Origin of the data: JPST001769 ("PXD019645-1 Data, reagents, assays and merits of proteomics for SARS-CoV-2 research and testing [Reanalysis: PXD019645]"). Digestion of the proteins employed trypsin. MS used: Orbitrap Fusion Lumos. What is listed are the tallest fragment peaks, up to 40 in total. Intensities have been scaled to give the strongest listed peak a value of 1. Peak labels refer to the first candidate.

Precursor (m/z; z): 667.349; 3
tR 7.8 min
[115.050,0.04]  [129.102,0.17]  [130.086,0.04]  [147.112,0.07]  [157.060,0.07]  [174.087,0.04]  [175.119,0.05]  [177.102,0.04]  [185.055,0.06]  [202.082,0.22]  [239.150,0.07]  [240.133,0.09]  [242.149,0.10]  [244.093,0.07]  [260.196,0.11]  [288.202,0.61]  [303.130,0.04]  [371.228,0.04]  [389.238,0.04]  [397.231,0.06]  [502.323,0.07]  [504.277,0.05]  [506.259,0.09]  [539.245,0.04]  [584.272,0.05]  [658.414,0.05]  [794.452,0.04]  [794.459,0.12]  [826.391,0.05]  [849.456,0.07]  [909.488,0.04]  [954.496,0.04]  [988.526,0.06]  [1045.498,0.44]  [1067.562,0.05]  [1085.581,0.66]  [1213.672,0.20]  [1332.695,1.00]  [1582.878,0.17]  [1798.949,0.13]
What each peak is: 147.112: y1 +K; 260.196: y2 +I; 389.238: y3 +E; 502.323: y4 +I; 658.414: y6 +GV; 988.526: y9 +SNE; 1085.581: y10 +P; 1213.672: y11 +K; 1582.878: y15; 849.456: y16(2+) +D; 1798.949: y17 +T; 202.082: b2 +SN; 303.130: b3 +T; 129.102: y1-H2O; 130.086: y1-NH3; 371.228: y3-H2O; 1067.562: y10-H2O; 185.055: b2-NH3; 174.087: a2; 242.149: internal-GAL; 244.093: internal-DGA
Potential peptides:
- SNTDGALQKPSNEGVIEIK: 99%
Molecular formula: C84H142N24O32 | Cleavages seen: 11 of 18 | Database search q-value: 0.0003 | Stretches of unproven order: S1-N2, G5-Q8, S11-E13, G14-V15